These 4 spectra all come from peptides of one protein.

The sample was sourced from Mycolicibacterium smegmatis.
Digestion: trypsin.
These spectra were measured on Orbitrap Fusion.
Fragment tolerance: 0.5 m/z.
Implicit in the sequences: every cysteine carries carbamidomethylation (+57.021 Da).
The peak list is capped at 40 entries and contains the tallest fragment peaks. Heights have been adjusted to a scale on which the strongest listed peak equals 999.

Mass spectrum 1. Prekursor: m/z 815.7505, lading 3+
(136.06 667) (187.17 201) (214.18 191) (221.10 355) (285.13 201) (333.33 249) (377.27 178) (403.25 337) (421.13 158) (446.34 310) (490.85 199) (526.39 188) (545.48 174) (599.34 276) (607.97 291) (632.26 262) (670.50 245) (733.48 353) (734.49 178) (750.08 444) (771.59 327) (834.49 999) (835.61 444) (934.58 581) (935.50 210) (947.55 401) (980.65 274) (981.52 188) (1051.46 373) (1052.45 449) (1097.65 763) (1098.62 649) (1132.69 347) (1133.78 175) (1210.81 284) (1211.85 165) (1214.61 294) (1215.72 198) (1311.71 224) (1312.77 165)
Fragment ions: 136.06: imm. Y | 333.33: y3 | 446.34: y4 | 490.85: b10++ | 526.39: b11++ | 545.48: y5 | 607.97: b12++ | 733.48: y7 | 734.49: y7 iso1 | 750.08: b15++ | 834.49: y8 | 835.61: y8 iso1 | 947.55: y9 | 1051.46: b11 | 1052.45: y20++ | 1132.69: y11 | 1133.78: y11 iso1 | 1214.61: b12 | 1215.72: b12 iso1
Sequence: AAEAGSDHQLAYVNALTTSVLSAR 0.99

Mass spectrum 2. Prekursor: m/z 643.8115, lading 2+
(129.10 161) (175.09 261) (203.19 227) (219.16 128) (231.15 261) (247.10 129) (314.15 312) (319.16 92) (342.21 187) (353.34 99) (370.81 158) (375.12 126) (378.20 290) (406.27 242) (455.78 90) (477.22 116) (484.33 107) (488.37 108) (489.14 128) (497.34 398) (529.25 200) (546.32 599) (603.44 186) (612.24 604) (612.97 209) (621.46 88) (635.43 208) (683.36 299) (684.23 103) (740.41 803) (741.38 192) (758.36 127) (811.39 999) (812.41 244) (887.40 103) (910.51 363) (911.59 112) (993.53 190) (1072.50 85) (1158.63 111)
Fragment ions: 175.09: y1 | 375.12: y3 | 529.25: b5 | 621.46: y5 | 758.36: y6 | 887.40: y7 | 1158.63: y10
Sequence: KSLAEHMDAER 0.99

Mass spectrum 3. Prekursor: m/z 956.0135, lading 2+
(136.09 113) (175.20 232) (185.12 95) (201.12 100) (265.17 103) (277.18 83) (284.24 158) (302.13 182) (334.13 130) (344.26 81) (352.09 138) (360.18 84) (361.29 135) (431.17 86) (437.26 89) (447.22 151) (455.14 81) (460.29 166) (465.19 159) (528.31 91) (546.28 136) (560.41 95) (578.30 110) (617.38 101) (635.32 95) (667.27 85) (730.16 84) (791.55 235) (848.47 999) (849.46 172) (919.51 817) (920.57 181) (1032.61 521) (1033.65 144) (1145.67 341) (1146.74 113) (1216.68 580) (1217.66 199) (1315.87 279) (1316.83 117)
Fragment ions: 136.09: imm. Y | 175.20: y1 | 201.12: b2-H2O | 302.13: b3-H2O | 344.26: y2-NH3 | 361.29: y2 | 455.14: a4 | 460.29: y3 | 465.19: b4-H2O | 578.30: b5-H2O | 791.55: y6 | 848.47: y7 | 849.46: y7 iso1 | 919.51: y8 | 920.57: y8 iso1 | 1032.61: y9 | 1033.65: y9 iso1 | 1145.67: y10 | 1146.74: y10 iso1 | 1216.68: y11 | 1315.87: y12 | 1316.83: y12 iso1
Sequence: MSTYLVALIAGPYAVWR 0.99

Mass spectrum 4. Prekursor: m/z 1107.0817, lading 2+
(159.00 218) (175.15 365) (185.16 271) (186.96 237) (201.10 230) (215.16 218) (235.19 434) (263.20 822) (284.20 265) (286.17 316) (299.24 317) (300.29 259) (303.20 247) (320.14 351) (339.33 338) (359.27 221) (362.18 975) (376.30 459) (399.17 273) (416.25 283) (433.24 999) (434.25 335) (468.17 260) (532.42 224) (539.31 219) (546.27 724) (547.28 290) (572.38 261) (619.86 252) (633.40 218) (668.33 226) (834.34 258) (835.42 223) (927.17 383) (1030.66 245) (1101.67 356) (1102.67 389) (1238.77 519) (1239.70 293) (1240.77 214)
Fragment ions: 175.15: y1 | 235.19: a2 | 263.20: b2 | 286.17: y2-NH3 | 303.20: y2 | 362.18: b3 | 399.17: y3-NH3 | 416.25: y3 | 433.24: b4 | 434.25: b4 iso1 | 546.27: b5 | 547.28: b5 iso1 | 572.38: y5 | 619.86: y11++ | 834.34: y16++ | 1030.66: y9 | 1101.67: y10 | 1238.77: y11 | 1239.70: y11 iso1
Sequence: DFVALVSSGVHAETEVGVLQR 0.99

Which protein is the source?
Aminopeptidase N (MSMEI_4573, I7FI17).

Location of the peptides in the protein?
MSTYLVALIAGPYAVWR (189-205), KSLAEHMDAER (223-233), DFVALVSSGVHAETEVGVLQR (587-607), AAEAGSDHQLAYVNALTTSVLSAR (643-666).

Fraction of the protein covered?
73 of 860 residues (8%).